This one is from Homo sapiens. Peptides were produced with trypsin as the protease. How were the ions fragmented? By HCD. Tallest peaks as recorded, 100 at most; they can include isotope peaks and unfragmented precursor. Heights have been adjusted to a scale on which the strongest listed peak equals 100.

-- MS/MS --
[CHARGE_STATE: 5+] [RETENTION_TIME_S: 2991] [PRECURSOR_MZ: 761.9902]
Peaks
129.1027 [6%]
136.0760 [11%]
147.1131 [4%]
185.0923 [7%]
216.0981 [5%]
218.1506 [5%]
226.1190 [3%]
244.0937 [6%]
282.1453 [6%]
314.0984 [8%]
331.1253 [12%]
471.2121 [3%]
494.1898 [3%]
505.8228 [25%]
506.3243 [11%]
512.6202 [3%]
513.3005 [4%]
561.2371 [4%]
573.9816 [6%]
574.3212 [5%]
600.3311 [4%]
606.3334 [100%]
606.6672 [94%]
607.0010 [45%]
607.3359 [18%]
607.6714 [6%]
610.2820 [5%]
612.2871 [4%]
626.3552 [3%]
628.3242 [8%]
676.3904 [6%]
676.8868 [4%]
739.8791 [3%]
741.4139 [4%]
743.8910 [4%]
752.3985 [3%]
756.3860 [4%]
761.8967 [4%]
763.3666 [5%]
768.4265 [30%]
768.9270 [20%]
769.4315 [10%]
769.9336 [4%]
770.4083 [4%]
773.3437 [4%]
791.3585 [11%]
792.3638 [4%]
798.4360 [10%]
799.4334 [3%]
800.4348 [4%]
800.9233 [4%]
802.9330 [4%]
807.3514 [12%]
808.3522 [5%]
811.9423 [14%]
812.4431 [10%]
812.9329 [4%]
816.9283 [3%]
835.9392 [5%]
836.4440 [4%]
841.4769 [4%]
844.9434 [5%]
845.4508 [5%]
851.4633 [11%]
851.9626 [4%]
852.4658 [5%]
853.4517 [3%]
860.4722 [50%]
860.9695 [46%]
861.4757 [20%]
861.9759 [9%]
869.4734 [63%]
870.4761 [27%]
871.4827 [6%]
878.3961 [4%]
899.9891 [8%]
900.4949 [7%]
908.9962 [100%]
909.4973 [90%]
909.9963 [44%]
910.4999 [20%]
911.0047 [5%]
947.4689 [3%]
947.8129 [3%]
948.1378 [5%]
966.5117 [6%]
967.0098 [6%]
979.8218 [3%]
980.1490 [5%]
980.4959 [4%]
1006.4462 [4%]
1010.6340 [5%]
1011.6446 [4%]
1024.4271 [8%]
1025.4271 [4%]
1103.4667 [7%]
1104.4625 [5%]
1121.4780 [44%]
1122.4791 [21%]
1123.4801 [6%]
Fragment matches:
y1 +K 147.1131
y2 +A 218.1506
y9 1010.6340
y9++ 505.8228
y12++ +PED 676.3904
y14++ +PS 768.4265
y14+++ 512.6202
y15++ +S 811.9423
y16++ +P 860.4722
y16+++ 573.9816
y17++ +P 908.9962
y17+++ 606.3334
y27+++ 947.4689
y28+++ +P 979.8218
b5 513.3005
b7 +DL 741.4139
b8 +G 798.4360
b9 +A 869.4734
y1-H2O 129.1027
y15-H2O++ 802.9330
y17-H2O++ 899.9891
b2-H2O 226.1190
b9-H2O 851.4633
b16-H2O++ 739.8791
a9 841.4769
PS internal 185.0923
SQ internal 216.0981
QD internal 244.0937
PPS internal 282.1453
SQD internal 331.1253
YSQD internal 494.1898
imm(Y) 136.0760
y9++ 13C 506.3243
y16+++ 13C 574.3212
y17+++ 13C 606.6672
y17+++ 13C2 607.0010
y17+++ 13C3 607.3359
y12++ 13C 676.8868
y14++ 13C 768.9270
y14++ 13C2 769.4315
y14++ 13C3 769.9336
b8 13C 799.4334
y15++ 13C 812.4431
b9-H2O 13C 852.4658
y16++ 13C 860.9695
y16++ 13C2 861.4757
y16++ 13C3 861.9759
b9 13C 870.4761
b9 13C2 871.4827
y17-H2O++ 13C 900.4949
y17++ 13C 909.4973
y17++ 13C2 909.9963
y17++ 13C3 910.4999
y28+++ 13C 980.1490
y9 13C 1011.6446
Ranking:
1) DKVGLDLGAPPSGTTSYSQDPPSPSPEDERLPLALAK (almost certain, 99%)
Molecular formula: C166H265N43O59
Error: +2.3 ppm
Bond coverage: 13 of 36
Source protein: Semaphorin-4F (SEMA4F, O95754)
Species: Homo sapiens
Precursor neutral mass: 3804.915 Da